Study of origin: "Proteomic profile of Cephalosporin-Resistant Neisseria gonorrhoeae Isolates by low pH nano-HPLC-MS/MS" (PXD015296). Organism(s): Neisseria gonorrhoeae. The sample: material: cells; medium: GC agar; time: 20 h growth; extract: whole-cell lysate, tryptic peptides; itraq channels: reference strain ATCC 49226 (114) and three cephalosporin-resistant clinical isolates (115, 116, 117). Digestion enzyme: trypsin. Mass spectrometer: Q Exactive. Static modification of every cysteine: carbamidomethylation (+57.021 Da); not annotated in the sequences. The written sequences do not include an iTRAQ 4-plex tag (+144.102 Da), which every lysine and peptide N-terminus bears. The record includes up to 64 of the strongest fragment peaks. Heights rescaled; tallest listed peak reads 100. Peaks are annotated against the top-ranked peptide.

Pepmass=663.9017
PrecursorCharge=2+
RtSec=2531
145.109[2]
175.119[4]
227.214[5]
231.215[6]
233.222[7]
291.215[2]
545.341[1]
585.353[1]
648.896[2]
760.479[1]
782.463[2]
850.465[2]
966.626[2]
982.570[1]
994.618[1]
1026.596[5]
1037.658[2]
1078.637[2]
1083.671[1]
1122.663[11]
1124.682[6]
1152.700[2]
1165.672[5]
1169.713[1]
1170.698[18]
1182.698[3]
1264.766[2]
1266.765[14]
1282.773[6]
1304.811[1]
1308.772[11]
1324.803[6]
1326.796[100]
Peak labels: 145.109 = whole tag, 175.119 = y1, 545.341 = y5, 782.463 = b4, 966.626 = a6, 994.618 = b6, 1326.796 = parent
Call: KLTELVASR + a sodium ion in place of a proton (+21.982 Da) (site open)
Conf.: uncertain, 40%